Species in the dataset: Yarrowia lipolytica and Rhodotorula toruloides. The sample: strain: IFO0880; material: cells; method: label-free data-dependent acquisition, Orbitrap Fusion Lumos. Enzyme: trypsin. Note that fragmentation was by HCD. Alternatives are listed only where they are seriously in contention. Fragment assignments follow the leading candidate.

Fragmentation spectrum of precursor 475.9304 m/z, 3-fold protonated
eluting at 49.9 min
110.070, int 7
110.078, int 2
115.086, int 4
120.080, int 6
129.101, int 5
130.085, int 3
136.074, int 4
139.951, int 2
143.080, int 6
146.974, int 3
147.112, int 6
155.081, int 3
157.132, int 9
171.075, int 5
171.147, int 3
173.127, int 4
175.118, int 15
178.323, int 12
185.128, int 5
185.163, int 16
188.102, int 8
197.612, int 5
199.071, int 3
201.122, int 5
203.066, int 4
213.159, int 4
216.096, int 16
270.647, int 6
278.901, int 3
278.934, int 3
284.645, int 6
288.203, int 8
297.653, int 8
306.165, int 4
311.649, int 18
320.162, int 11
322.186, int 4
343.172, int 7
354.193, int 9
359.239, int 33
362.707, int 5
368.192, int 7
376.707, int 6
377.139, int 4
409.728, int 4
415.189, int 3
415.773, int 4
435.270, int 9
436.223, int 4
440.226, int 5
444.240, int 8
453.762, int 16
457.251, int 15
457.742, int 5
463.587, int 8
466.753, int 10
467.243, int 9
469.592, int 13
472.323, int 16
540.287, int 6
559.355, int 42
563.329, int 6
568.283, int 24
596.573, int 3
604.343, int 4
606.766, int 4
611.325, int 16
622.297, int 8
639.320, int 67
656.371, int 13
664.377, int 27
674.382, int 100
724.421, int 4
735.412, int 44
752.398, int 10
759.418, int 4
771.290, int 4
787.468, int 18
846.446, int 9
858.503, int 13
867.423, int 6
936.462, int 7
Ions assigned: 157.132 [int AL-CO], 173.127 [int SL-CO], 175.118 [y1], 185.128 [int AL], 201.122 [int SL], 203.066 [int DS], 284.645 [b5 2+], 288.203 [y2], 311.649 [b6-NH3 2+], 320.162 [b6 2+], 343.172 [b3], 359.239 [y3], 368.192 [b7-NH3 2+], 376.707 [b7 2+], 440.226 [b4], 472.323 [y4], 540.287 [a5], 559.355 [y5], 568.283 [b5], 611.325 [a6], 622.297 [b6-NH3], 639.320 [b6], 656.371 [y6-H2O], 674.382 [y6], 752.398 [b7], 787.468 [y7], 858.503 [y8], 867.423 [b8], 936.462 [b9-H2O]
Putative peptide: GREPQALDSLAIR [0.99]
Formula: C60H104N20O20 | Monoisotopic mass: 1424.7736 Da | Precursor mass error: -2.9 ppm | Intensity explained: 56% | Observed mass: 1424.769 Da